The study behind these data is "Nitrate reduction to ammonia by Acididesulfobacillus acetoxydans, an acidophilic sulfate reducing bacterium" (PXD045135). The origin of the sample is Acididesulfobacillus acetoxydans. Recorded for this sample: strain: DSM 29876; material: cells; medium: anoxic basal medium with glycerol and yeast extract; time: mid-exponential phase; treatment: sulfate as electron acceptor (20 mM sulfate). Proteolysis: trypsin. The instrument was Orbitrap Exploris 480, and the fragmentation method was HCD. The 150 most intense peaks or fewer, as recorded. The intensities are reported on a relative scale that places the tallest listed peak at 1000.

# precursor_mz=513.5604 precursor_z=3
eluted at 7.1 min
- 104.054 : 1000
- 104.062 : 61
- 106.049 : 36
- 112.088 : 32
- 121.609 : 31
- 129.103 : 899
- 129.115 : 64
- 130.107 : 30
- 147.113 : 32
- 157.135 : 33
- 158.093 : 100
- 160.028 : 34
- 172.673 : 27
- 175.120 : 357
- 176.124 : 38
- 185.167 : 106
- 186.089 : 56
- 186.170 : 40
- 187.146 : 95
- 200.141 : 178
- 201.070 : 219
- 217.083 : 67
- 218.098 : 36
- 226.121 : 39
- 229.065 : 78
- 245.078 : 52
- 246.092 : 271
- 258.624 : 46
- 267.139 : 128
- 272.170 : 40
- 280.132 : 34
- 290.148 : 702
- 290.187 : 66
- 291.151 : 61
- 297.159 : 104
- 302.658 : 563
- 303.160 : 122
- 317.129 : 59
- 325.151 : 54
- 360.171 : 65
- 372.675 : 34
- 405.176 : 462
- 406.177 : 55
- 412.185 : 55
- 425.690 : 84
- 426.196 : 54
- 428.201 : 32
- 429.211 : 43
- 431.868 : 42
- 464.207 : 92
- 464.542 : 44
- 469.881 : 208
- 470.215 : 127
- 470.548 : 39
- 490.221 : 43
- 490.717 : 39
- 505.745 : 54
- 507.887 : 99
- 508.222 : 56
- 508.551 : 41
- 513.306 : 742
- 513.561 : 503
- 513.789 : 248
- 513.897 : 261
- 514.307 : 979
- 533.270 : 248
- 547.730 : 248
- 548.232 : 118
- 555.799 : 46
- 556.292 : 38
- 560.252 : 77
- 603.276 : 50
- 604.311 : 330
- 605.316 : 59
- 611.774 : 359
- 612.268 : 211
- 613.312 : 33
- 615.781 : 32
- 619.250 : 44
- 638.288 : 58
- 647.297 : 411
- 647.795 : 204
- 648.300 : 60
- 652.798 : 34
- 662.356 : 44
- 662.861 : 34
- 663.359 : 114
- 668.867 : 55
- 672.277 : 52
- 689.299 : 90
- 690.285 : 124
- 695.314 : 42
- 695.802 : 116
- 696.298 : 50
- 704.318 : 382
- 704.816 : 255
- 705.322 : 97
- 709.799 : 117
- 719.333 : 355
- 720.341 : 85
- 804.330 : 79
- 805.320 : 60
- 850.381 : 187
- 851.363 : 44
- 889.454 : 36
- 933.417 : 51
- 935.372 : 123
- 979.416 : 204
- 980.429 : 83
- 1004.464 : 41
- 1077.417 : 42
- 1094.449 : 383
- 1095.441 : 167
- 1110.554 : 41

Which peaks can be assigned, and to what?
175.120: y1
290.148: y2
405.176: y3
533.270: y4
267.139: y4 2+
604.311: y5
302.658: y5 2+
719.333: y6
360.171: y6 2+
850.381: y7
425.690: y7 2+
979.416: y8
490.221: y8 2+
1094.449: y9
547.730: y9 2+
611.774: y10 2+
647.297: y11 2+
431.868: y11 3+
704.318: y12 2+
469.881: y12 3+
246.092: b2
317.129: b3
560.252: b5
689.299: b6
935.372: b8
158.093: y1-NH3
258.624: y4-NH3 2+
1077.417: y9-NH3
638.288: y11-H2O 2+
695.314: y12-H2O 2+
695.802: y12-NH3 2+
229.065: b2-NH3
428.201: b4-NH3
672.277: b6-NH3
218.098: a2
507.887: p-NH3 3+
513.561: p 3+
186.089: int. NA
200.141: int. AK
217.083: int. DE-CO
245.078: int. DE
429.211: int. NAKD
104.054: M immonium
112.088: R-NH3 immonium
129.115: R immonium
176.124: y1 13C
291.151: y2 13C
303.160: y5 2+ 13C
406.177: y3 13C
426.196: y7 2+ 13C
470.215: y12 3+ 13C
470.548: y12 3+ 13C2
508.222: p-NH3 3+ 13C
513.897: p 3+ 13C
548.232: y9 2+ 13C
605.316: y5 13C
647.795: y11 2+ 13C
648.300: y11 2+ 13C2
696.298: y12-NH3 2+ 13C
704.816: y12 2+ 13C
705.322: y12 2+ 13C2
720.341: y6 13C

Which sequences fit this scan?
1. MNAKDEMDAKDDR | very strong, 99%